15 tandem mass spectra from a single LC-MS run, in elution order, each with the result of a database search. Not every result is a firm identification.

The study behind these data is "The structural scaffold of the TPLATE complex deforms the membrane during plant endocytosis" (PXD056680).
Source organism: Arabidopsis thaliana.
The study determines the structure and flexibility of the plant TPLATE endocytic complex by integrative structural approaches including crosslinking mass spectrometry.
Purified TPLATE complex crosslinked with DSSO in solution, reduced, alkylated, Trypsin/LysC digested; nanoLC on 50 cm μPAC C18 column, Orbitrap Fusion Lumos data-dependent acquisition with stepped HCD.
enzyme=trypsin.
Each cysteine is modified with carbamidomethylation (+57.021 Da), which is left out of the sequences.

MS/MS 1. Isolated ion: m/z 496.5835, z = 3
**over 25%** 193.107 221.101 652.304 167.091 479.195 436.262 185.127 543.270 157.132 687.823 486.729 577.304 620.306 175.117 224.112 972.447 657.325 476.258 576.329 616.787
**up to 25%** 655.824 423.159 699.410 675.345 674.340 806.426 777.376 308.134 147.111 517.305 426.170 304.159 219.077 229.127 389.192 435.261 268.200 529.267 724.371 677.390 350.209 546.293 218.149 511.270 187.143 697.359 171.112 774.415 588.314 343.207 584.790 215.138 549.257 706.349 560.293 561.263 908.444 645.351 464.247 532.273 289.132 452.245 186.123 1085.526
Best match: LAAM[Oxidation]LGAM[Oxidation]HGDGIAK
Assignment confidence: confident
Molecular formula: C62H106N18O20S2
Monoisotopic mass: 1486.7272 Da
Intensity explained: 30%
Protein: (thale cress) hypothetical protein (AXX17_At5g56720, A0A178UDG0)
Fragment ions: 147.111 (y1), 218.149 (y2), 560.293 (y6), 697.359 (y7), 972.447 (y10), 486.729 (y10²⁺), 1085.526 (y11), 543.270 (y11²⁺), 616.787 (y12²⁺), 652.304 (y13²⁺), 687.823 (y14²⁺), 185.127 (b2), 908.444 (y10-CH4SO), 511.270 (y11-CH4SO²⁺), 584.790 (y12-CH4SO²⁺), 620.306 (y13-CH4SO²⁺), 655.824 (y14-CH4SO²⁺), 157.132 (a2)

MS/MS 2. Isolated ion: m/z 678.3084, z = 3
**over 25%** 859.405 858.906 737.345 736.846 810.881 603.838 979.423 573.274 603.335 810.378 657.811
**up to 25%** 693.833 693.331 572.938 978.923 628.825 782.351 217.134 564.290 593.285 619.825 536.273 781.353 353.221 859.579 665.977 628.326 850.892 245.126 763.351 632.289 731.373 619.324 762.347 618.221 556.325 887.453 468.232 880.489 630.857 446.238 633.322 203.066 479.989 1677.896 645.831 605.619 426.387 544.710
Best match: SDNPFSAENGGAEAGNSRPR
Assignment confidence: fairly confident
Molecular formula: C81H125N29O33
Monoisotopic mass: 2031.8995 Da
Intensity explained: 56%
Fragment ions: 536.273 (y11²⁺), 593.285 (y12²⁺), 657.811 (y13²⁺), 693.331 (y14²⁺), 736.846 (y15²⁺), 810.378 (y16²⁺), 858.906 (y17²⁺), 572.938 (y17³⁺), 203.066 (b2), 573.274 (y17³⁺ isotope), 693.833 (y14²⁺ isotope), 737.345 (y15²⁺ isotope), 810.881 (y16²⁺ isotope), 859.405 (y17²⁺ isotope)

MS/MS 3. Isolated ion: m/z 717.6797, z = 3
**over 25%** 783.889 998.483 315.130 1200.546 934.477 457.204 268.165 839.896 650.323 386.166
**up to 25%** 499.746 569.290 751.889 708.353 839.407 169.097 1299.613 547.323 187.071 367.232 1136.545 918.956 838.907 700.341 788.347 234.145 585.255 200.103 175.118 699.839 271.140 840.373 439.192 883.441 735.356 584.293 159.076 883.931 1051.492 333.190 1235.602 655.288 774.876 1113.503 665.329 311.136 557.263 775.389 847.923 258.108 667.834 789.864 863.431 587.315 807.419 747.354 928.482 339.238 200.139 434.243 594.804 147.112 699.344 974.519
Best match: GEQAAQPAVVSDPLGM[Oxidation]HNASR
Assignment confidence: confident
Molecular formula: C88H143N29O32S
Monoisotopic mass: 2150.0175 Da
Intensity explained: 74%
Fragment ions: 175.118 (y1), 333.190 (y3), 584.293 (y5), 788.347 (y7), 998.483 (y9), 499.746 (y9²⁺), 1113.503 (y10), 557.263 (y10²⁺), 1200.546 (y11), 1299.613 (y12), 699.839 (y13²⁺), 735.356 (y14²⁺), 783.889 (y15²⁺), 847.923 (y16²⁺), 883.441 (y17²⁺), 918.956 (y18²⁺), 187.071 (b2), 315.130 (b3), 386.166 (b4), 457.204 (b5), 585.255 (b6), 1136.545 (y11-CH4SO), 751.889 (y15-CH4SO²⁺), 774.876 (y15-H2O²⁺), 775.389 (y15-NH3²⁺), 838.907 (y16-H2O²⁺), 839.407 (y16-NH3²⁺), 439.192 (b5-H2O), 934.477 (b10-NH3), 159.076 (a2), 169.097 (internal PA), 200.103 (internal QA), 258.108 (internal EQ), 268.165 (internal PAV), 271.140 (internal QAA), 367.232 (internal PAVV), 569.290 (internal PAVVSD), 700.341 (y13²⁺ isotope)

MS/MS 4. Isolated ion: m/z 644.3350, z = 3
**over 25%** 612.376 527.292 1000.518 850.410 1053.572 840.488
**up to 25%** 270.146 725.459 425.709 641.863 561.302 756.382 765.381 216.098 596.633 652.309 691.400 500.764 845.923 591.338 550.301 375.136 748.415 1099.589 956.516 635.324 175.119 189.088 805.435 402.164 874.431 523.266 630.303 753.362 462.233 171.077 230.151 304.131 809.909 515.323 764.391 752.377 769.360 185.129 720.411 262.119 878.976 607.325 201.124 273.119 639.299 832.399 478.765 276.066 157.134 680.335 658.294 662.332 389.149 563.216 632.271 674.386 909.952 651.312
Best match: SSFNNVTKPPGQIVEASR
Assignment confidence: confident
Molecular formula: C83H135N25O28
Monoisotopic mass: 1929.9908 Da
Intensity explained: 29%
Fragment ions: 175.119 (y1), 462.233 (y4), 561.302 (y5), 674.386 (y6), 956.516 (y9), 478.765 (y9²⁺), 1053.572 (y10), 527.292 (y10²⁺), 591.338 (y11²⁺), 641.863 (y12²⁺), 691.400 (y13²⁺), 748.415 (y14²⁺), 805.435 (y15²⁺), 878.976 (y16²⁺), 304.131 (b3-H2O), 632.271 (b6-NH3)
Probable second peptide in the scan: SQGEPGVGGPTNPTESFNR/3 at m/z 644.30, with 216.098 (b2), 273.119 (b3), 402.164 (b4), 523.266 (y4), 652.309 (y5), 850.410 (y7)

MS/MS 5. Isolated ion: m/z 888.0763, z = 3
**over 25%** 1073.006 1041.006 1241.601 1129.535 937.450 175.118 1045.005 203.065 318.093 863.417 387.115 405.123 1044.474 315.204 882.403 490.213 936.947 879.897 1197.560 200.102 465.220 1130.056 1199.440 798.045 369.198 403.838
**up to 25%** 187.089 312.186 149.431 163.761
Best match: SDDSLGSQFLM[Oxidation]SHPQASTGQQEPAK
Assignment confidence: fairly confident
Molecular formula: C110H172N32O43S
Monoisotopic mass: 2661.1977 Da
Intensity explained: 61%
Fragment ions: 315.204 (y3), 1241.601 (y12), 863.417 (y16²⁺), 936.947 (y17²⁺), 1044.474 (y19²⁺), 1073.006 (y20²⁺), 1129.535 (y21²⁺), 203.065 (b2), 318.093 (b3), 405.123 (b4), 1041.006 (y20-CH4SO²⁺), 387.115 (b4-H2O), 882.403 (p-NH3³⁺), 200.102 (internal QA), 937.450 (y17²⁺ isotope)

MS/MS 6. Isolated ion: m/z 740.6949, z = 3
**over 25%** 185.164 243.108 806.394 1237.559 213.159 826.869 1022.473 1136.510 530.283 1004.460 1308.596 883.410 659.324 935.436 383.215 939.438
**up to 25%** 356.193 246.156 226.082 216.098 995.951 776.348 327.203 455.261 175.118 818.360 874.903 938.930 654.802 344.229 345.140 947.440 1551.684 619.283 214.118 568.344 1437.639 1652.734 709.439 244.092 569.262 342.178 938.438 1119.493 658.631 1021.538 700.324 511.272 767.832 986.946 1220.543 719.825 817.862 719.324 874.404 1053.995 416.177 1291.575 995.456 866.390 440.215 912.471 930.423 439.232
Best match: IVNQLTNEATNSEFEFHAR
Assignment confidence: confident
Molecular formula: C96H146N28O33
Monoisotopic mass: 2219.0607 Da
Intensity explained: 92%
Fragment ions: 175.118 (y1), 246.156 (y2), 383.215 (y3), 530.283 (y4), 659.324 (y5), 806.394 (y6), 935.436 (y7), 1022.473 (y8), 1136.510 (y9), 1237.559 (y10), 619.283 (y10²⁺), 1308.596 (y11), 654.802 (y11²⁺), 1437.639 (y12), 719.324 (y12²⁺), 1551.684 (y13), 776.348 (y13²⁺), 1652.734 (y14), 826.869 (y14²⁺), 883.410 (y15²⁺), 947.440 (y16²⁺), 1004.460 (y17²⁺), 1053.995 (y18²⁺), 213.159 (b2), 327.203 (b3), 455.261 (b4), 568.344 (b5), 912.471 (b8), 1119.493 (y9-NH3), 1220.543 (y10-NH3), 1291.575 (y11-NH3), 767.832 (y13-NH3²⁺), 817.862 (y14-H2O²⁺), 818.360 (y14-NH3²⁺), 874.404 (y15-H2O²⁺), 874.903 (y15-NH3²⁺), 938.438 (y16-H2O²⁺), 938.930 (y16-NH3²⁺), 995.456 (y17-H2O²⁺), 995.951 (y17-NH3²⁺), 185.164 (a2), 214.118 (internal VN), 216.098 (internal TN), 226.082 (internal NE-H2O), 243.108 (internal NQ), 244.092 (internal NE), 342.178 (internal VNQ), 345.140 (internal TNE), 356.193 (internal NQL), 416.177 (internal TNEA), 719.825 (y12²⁺ isotope), 939.438 (y16-NH3²⁺ isotope)

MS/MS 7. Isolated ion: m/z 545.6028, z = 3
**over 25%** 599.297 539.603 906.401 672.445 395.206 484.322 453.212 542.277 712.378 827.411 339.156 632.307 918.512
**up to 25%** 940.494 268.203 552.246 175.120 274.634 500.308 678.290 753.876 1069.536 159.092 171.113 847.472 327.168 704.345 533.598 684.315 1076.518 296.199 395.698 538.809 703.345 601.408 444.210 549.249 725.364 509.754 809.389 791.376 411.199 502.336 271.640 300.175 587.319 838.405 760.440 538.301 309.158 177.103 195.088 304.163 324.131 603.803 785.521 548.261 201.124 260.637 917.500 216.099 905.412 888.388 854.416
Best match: QGSVGHELDLGFGYR
Assignment confidence: confident
Molecular formula: C72H107N21O23
Monoisotopic mass: 1633.7849 Da
Intensity explained: 62%
Fragment ions: 175.120 (y1), 395.206 (y3), 542.277 (y4), 271.640 (y4²⁺), 599.297 (y5), 712.378 (y6), 827.411 (y7), 940.494 (y8), 1069.536 (y9), 603.803 (y10²⁺), 632.307 (y11²⁺), 725.364 (y13²⁺), 753.876 (y14²⁺), 411.199 (b5-H2O), 548.261 (b6-H2O), 549.249 (b6-NH3), 274.634 (b6-H2O²⁺), 678.290 (b7-NH3), 339.156 (b7-H2O²⁺), 791.376 (b8-NH3), 395.698 (b8-H2O²⁺), 905.412 (b9-H2O), 906.401 (b9-NH3), 453.212 (b9-H2O²⁺), 509.754 (b10-H2O²⁺), 539.603 (p-H2O³⁺), 171.113 (internal LG), 195.088 (internal GH), 324.131 (internal GHE)

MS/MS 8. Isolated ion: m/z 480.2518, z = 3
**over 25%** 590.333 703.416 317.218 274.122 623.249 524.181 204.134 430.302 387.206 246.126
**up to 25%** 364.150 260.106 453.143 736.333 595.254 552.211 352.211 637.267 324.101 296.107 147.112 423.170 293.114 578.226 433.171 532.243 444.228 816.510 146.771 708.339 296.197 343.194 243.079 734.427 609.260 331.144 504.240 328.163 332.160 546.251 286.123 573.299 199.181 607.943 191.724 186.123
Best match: VCYEAILCILGK
Assignment confidence: confident
Molecular formula: C64H107N15O18S2
Monoisotopic mass: 1437.7360 Da
Intensity explained: 85%
Fragment ions: 147.112 (y1), 204.134 (y2), 317.218 (y3), 430.302 (y4), 590.333 (y5), 703.416 (y6), 352.211 (y6²⁺), 260.106 (b2), 423.170 (b3), 552.211 (b4), 623.249 (b5), 736.333 (b6), 186.123 (y2-H2O), 595.254 (a5), 708.339 (a6), 246.126 (internal LC-CO), 274.122 (internal LC), 293.114 (internal YE), 296.107 (internal CY-CO), 324.101 (internal CY), 364.150 (internal YEA), 387.206 (internal ILC), 444.228 (internal CILG), 453.143 (internal CYE), 524.181 (internal CYEA)

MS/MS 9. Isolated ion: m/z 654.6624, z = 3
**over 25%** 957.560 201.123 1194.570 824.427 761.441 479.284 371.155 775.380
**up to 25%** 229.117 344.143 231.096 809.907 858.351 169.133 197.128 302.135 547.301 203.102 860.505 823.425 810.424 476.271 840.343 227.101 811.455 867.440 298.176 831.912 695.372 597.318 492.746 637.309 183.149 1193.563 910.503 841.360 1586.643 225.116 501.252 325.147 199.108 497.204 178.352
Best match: DLDPESNSFPVTLADLTK
Assignment confidence: fairly confident
Molecular formula: C86H136N20O32
Monoisotopic mass: 1960.9630 Da
Intensity explained: 53%
Fragment ions: 476.271 (y4), 547.301 (y5), 761.441 (y7), 860.505 (y8), 957.560 (y9), 479.284 (y9²⁺), 809.907 (y15²⁺), 867.440 (y16²⁺), 229.117 (b2), 344.143 (b3), 858.351 (b8), 840.343 (b8-H2O), 201.123 (a2), 169.133 (internal PV-CO), 197.128 (internal PV), 199.108 (internal PE-CO), 227.101 (internal PE), 298.176 (internal PVT)

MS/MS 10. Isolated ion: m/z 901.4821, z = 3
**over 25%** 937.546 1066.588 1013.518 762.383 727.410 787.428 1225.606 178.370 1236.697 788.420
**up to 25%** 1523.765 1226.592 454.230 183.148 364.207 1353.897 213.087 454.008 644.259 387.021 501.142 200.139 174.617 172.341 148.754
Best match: RPVWFTPEPDLQGIEPLPLDLNR
Assignment confidence: fairly confident
Molecular formula: C125H192N32O35
Monoisotopic mass: 2701.4228 Da
Intensity explained: 71%
Fragment ions: 727.410 (y6), 364.207 (y6²⁺), 937.546 (y8), 1066.588 (y9), 1236.697 (y11), 787.428 (b6), 1013.518 (b8), 1225.606 (b10), 1523.765 (b13), 762.383 (b13²⁺), 788.420 (y14-NH3²⁺), 213.087 (internal PD), 454.230 (internal PDLQ)

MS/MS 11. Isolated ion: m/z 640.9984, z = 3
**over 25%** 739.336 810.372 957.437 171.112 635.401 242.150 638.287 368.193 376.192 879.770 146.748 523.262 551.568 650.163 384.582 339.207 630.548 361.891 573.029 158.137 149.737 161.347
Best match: GIAIGNPVLEFATDFNSR
Assignment confidence: fairly confident
Molecular formula: C86H133N23O27
Monoisotopic mass: 1919.9741 Da
Intensity explained: 56%
Fragment ions: 376.192 (y3), 523.262 (y4), 638.287 (y5), 739.336 (y6), 810.372 (y7), 957.437 (y8), 171.112 (b2), 242.150 (b3), 368.193 (internal GNPV)

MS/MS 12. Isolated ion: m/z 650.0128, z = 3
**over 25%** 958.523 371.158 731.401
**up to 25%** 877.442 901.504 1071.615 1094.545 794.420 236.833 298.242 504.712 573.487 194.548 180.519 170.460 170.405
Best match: VADVLSEYLGGLNEDLIK
Assignment confidence: tentative
Fragment ions: 731.401 (y6), 901.504 (y8), 958.523 (y9), 1071.615 (y10), 877.442 (b8)

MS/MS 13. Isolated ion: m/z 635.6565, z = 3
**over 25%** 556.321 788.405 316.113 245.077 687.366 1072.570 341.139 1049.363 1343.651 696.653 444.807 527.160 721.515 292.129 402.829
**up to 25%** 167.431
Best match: DEALSGFLGNLTMGGLGPR
Assignment confidence: fairly confident
Molecular formula: C82H133N23O27S
Monoisotopic mass: 1903.9462 Da
Intensity explained: 62%
Fragment ions: 556.321 (y6), 687.366 (y7), 788.405 (y8), 1072.570 (y11), 245.077 (b2), 316.113 (b3), 292.129 (internal SGF)

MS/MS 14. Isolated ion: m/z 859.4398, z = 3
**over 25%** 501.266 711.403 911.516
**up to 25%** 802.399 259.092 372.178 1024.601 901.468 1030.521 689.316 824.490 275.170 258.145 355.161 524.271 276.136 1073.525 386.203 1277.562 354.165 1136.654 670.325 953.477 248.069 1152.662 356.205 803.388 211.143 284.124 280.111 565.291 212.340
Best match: EELVAM[Oxidation]LVESCFQLSLPLPEQK
Assignment confidence: confident
Molecular formula: C114H186N26O37S2
Monoisotopic mass: 2575.2914 Da
Intensity explained: 86%
Fragment ions: 275.170 (y2), 501.266 (y4), 711.403 (y6), 356.205 (y6²⁺), 824.490 (y7), 911.516 (y8), 1024.601 (y9), 1152.662 (y10), 259.092 (b2), 372.178 (b3), 689.316 (b6), 802.399 (b7), 901.468 (b8), 1277.562 (b11), 258.145 (y2-NH3), 386.203 (y3-H2O), 354.165 (b3-H2O), 524.271 (b5-H2O), 211.143 (internal LP), 248.069 (internal SC), 276.136 (internal FQ), 355.161 (internal PEQ)

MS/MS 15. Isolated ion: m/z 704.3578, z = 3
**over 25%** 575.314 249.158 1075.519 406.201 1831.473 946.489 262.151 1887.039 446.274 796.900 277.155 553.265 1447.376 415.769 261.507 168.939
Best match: YIELFPSSVEELEEALSR
Assignment confidence: fairly confident
Molecular formula: C95H147N21O33
Monoisotopic mass: 2110.0470 Da
Intensity explained: 64%
Fragment ions: 262.151 (y2), 446.274 (y4), 575.314 (y5), 946.489 (y8), 1075.519 (y9), 796.900 (y14²⁺), 277.155 (b2), 406.201 (b3), 249.158 (a2)